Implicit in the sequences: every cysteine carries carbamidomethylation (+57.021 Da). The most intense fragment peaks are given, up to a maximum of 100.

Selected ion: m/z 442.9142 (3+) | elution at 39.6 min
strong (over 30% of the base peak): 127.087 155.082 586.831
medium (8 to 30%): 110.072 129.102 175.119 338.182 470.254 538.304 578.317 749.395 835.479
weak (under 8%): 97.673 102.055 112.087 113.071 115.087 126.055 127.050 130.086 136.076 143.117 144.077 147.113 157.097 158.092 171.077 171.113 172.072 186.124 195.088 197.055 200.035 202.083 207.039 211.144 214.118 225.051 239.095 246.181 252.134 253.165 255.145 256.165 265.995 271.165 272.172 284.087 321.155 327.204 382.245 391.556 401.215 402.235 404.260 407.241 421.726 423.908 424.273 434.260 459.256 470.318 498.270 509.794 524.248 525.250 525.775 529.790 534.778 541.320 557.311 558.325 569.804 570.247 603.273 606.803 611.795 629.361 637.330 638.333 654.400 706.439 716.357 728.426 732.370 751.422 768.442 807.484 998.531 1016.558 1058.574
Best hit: GPPGLRPGKEYR
P(correct): 99%
Other contenders: none close
Modifications: none
Calculated monoisotopic mass: 1325.7204 Da
Share of listed intensity explained: 64%
Backbone bonds with an ion: 7 of 11
Protein match: Uncharacterized protein (LtaPh_2007100, A0A640KFB2)
Protein's organism: Leishmania tarentolae
Assigned peaks:
y10++ 586.831
a2 127.087
b2 155.082
y2 338.182
y1 175.119
y10-NH3++ 578.317
y9++ 538.304
y6 749.395
Imm-E 102.055
Imm-R-NH3 112.087
y11+++ 423.908
y10+++ 391.556
internal GL-CO 143.117
internal GL 171.113
internal GK 186.124
Imm-Y 136.076
y9-NH3++ 529.790
y1-NH3 158.092
y2-NH3 321.155
y6-NH3 732.370
b3 252.134
y9-NH3 1058.574
y8++ 509.794

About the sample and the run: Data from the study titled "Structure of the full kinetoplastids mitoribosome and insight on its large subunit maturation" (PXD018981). Organisms in this study: Leishmania tarentolae and Trypanosoma cruzi cruzi. The proteins had been digested by trypsin. Fragment spectra were generated by HCD and measured on Q Exactive.